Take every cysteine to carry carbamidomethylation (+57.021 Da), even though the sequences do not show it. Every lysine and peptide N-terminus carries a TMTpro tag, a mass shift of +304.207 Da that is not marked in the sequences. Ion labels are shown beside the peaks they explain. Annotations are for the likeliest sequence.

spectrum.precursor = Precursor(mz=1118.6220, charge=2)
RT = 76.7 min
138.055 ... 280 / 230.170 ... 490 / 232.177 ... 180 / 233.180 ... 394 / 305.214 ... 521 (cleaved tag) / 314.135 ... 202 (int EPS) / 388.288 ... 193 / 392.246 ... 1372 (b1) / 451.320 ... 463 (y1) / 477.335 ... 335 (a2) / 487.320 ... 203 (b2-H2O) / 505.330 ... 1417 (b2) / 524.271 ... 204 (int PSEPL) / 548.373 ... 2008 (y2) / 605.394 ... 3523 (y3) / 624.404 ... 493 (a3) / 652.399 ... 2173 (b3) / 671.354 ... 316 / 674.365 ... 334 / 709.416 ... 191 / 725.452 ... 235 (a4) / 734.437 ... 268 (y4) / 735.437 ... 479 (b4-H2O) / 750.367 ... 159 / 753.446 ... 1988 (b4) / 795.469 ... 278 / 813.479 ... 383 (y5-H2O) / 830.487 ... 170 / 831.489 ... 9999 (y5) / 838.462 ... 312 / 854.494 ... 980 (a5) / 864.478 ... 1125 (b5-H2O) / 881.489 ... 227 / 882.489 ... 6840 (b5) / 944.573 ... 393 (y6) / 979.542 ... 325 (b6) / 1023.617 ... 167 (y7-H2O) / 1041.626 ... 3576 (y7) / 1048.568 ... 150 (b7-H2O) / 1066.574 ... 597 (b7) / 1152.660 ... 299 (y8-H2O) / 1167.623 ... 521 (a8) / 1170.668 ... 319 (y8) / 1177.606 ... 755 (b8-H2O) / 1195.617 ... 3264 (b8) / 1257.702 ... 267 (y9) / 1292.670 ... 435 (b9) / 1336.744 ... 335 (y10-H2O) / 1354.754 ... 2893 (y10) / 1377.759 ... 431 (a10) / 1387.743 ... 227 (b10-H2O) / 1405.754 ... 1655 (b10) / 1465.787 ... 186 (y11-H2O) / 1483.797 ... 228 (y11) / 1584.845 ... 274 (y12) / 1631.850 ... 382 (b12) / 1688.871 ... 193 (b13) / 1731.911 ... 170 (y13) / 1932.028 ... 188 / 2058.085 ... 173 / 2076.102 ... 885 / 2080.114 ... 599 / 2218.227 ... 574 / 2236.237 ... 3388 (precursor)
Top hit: SLFTEPSEPLPEGPK (confidence 99%)
Modifications: only the fixed ones | Elemental formula: C90[13C]14H164N18[15N]4O31 | Theoretical neutral mass: 2235.2284 Da | Precursor mass error: +0.5 ppm | Taxon: Rattus norvegicus | Order taken from the database: none

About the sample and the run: The biological material was derived from Rattus norvegicus. The sample: material: hippocampus; time: aged (70 weeks old at start); tmt mix: ethanol gavage and water gavage rats; fraction: 1. Protease used: trypsin. Which instrument? Q Exactive HF.